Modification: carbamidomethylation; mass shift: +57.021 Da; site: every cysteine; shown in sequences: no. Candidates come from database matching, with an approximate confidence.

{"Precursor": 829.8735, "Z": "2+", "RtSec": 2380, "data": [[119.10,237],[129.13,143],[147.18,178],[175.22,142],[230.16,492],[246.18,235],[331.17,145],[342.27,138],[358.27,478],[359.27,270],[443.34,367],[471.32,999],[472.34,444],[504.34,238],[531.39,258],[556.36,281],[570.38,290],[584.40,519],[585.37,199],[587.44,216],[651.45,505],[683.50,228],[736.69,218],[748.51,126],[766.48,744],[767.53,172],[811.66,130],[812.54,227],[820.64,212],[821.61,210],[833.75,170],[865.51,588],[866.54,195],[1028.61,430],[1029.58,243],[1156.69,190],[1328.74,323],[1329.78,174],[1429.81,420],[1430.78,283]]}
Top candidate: TQTGDQYVDFSQNR (confident)
Modified residues: none
Molecular formula: C69H103N21O27
Precursor mass error: -0.5 ppm
Explained intensity: 45%
Bonds covered: 9 of 13
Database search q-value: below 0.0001
Observed mass: 1657.732 Da
Order taken from the database: T1-Q2, G4-D5, S11-N13
Marked peaks: 175.22 y1 | 230.16 b2 | 331.17 b3 | 504.34 y4 | 651.45 y5 | 748.51 y6-18 | 766.48 y6 | 767.53 y6 13C | 865.51 y7 | 866.54 y7 13C | 1028.61 y8 | 1029.58 y8 13C | 1156.69 y9 | 1328.74 y11 | 1329.78 y11 13C | 1429.81 y12 | 1430.78 y12 13C

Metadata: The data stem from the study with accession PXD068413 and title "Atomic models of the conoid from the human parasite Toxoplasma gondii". The biological material was derived from Toxoplasma gondii. Protein cleavage by trypsin. The measurements were made on Orbitrap Eclipse. Expect fragment mass errors of up to 0.5 m/z.